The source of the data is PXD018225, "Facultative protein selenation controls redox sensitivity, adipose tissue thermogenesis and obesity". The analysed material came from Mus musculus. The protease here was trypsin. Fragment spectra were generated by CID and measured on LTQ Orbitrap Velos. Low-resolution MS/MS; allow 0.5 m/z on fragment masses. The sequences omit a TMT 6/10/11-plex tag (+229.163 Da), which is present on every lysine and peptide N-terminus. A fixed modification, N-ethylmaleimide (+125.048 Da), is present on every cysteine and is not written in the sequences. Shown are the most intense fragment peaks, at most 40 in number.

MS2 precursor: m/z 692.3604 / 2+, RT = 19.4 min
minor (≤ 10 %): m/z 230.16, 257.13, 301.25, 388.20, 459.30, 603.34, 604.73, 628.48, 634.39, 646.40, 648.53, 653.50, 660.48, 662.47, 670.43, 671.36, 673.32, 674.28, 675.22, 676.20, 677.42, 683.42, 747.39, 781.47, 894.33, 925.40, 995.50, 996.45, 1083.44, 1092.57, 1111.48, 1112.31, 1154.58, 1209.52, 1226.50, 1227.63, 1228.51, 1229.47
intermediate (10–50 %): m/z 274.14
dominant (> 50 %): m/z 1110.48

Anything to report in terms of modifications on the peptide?
None.

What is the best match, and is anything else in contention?
ASAGSGSFTDVR
P(correct): 0.99

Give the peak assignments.
274.14 → y2 +VR
925.40 → y9
1083.44 → y11 +SA
301.25 → b1 +A
388.20 → b2 +S
603.34 → b5 +AGS
660.48 → b6 +G
747.39 → b7 +S
894.33 → b8 +F
995.50 → b9 +T
1110.48 → b10 +D
1209.52 → b11 +V
257.13 → y2-NH3
1092.57 → b10-H2O
683.42 → precursor-H2O++
1111.48 → b10 isotope

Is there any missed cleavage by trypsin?
The peptide contains none.